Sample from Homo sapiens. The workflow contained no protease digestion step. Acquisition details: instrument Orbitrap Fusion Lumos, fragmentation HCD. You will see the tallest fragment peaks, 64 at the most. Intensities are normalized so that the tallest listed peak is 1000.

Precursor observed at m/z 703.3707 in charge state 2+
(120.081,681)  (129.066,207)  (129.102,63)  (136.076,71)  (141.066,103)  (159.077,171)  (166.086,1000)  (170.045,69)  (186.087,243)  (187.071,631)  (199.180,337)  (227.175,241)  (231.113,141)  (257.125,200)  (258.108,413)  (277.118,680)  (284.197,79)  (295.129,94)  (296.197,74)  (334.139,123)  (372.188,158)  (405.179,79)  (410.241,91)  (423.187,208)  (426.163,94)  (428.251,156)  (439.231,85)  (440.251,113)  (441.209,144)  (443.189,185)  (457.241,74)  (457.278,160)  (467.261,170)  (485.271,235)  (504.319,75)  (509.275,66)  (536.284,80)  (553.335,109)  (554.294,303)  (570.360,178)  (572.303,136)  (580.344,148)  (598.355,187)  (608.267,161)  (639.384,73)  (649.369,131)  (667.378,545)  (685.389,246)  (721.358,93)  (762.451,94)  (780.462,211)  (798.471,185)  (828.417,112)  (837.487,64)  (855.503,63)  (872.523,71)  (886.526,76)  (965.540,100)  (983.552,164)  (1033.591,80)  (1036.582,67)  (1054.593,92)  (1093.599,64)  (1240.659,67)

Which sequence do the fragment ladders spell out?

Precursor record: m/z 703.3707 | charge 2+ | neutral mass 1404.727 Da.

The y-ion series, read from the C-terminus, with a start of 19.018 (water plus a proton):
y1 166.086: +147.068 = F
y2 295.129: +129.043 = E
y(n) 423.187: +128.058 = a gap, perhaps Q, or A + G
y(n) 608.267: +185.080 = a gap, perhaps A + N, or G + Q
y(n) 721.358: +113.091 = L/I
From the final y ion to the whole peptide (MH+): 684.38 = a gap that this step does not resolve

b ladder as read from the N-terminus, with a proton (1.007) as the base:
b2 227.175: +226.168 = tentatively L/I + L/I
b3 284.197: +57.022 = G
b5 428.251: +144.054 = a gap, perhaps G + S
b6 485.271: +57.020 = G
b7 598.355: +113.084 = L/I
b8 685.389: +87.034 = S
b9 798.471: +113.082 = L/I
b11 983.552: +185.081 = a gap, perhaps A + N, or G + Q
b12 1054.593: +71.041 = A
b(n) 1240.659: +186.066 = a gap, perhaps W, or A + D, or E + G
Whole peptide (MH+, less water) minus the last b ion: 147.06 = F

b 1054.593 plus y 295.129 differs from the neutral mass plus two protons by 57.02 = G

Combined: <226.168>G<144.054>GLSL<185.081>AGEF. These steps give only the mass of each gap. L = Leu or Ile.

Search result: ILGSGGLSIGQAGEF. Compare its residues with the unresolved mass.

IL weighs 226.168, for the gap of 226.168.
SG weighs 144.053, for the gap of 144.054.
GQ weighs 185.080, for the gap of 185.081.
The peptide's calculated mass is 1404.725 Da.

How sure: confident
Annotation:
120.081 → immonium F
129.066 → int(AG)
159.077 → int(GE-CO)
166.086 → y1
186.087 → int(GQ)
187.071 → int(GE)
199.180 → a2
227.175 → b2
257.125 → int(GQA)
258.108 → int(AGE)
277.118 → y2-H2O
284.197 → b3
295.129 → y2
334.139 → y3-H2O
405.179 → y4-H2O
410.241 → b5-H2O
423.187 → y4
428.251 → b5
457.278 → a6
467.261 → b6-H2O
485.271 → b6
570.360 → a7
580.344 → b7-H2O
598.355 → b7
608.267 → y6
667.378 → b8-H2O
685.389 → b8
721.358 → y7
780.462 → b9-H2O
798.471 → b9
837.487 → b10-H2O
965.540 → b11-H2O
983.552 → b11
1036.582 → b12-H2O
1054.593 → b12
1093.599 → b13-H2O
1240.659 → b14